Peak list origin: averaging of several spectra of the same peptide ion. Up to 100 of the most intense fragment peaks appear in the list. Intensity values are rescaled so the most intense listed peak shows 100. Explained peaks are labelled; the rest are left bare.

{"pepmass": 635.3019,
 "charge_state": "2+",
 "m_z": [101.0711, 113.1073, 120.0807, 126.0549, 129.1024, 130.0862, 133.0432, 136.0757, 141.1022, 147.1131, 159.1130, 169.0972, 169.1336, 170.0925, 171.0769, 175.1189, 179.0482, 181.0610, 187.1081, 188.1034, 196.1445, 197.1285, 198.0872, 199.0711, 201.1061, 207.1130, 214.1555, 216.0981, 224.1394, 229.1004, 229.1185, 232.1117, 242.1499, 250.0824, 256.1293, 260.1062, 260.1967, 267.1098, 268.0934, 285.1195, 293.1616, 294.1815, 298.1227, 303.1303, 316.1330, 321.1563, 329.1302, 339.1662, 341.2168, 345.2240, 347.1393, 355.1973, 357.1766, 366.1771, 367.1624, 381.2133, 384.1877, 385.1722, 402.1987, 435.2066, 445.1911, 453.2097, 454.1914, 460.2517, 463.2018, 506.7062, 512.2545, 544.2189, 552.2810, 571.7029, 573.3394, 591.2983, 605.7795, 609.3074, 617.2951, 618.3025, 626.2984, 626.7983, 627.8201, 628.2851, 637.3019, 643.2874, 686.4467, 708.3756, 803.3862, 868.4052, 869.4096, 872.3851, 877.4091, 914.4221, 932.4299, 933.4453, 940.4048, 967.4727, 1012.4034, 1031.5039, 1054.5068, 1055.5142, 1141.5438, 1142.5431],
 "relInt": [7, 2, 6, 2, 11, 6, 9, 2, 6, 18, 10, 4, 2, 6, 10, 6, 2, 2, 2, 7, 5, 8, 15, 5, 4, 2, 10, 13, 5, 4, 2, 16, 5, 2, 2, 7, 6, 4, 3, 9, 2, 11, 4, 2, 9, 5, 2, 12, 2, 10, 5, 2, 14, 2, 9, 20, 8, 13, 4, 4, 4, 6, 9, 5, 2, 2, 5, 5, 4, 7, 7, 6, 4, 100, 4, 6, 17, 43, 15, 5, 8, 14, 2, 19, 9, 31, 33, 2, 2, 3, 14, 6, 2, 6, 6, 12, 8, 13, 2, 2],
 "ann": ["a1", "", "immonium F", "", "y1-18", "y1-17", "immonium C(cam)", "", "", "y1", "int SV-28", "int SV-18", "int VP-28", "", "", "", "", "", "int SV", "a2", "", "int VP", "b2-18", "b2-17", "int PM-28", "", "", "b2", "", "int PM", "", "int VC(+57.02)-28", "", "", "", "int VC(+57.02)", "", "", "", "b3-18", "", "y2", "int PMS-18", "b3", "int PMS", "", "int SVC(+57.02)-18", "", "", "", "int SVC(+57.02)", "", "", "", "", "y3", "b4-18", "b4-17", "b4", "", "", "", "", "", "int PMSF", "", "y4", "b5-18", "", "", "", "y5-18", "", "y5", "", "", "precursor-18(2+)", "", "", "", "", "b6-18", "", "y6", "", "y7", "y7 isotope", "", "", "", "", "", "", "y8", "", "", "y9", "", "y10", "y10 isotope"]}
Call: QSSVC(+57.02)VPMSFK
Certainty: 99%
Next best: n/a
Chemical formula: C54H88N14O17S2 | Explained intensity: 59% | Source protein: Keratin-associated protein 12-2 (KRTAP12-2, P59991) | Residues: 61-71 | Organism: Homo sapiens

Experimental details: Organism of origin: Homo sapiens. Fragmented using HCD.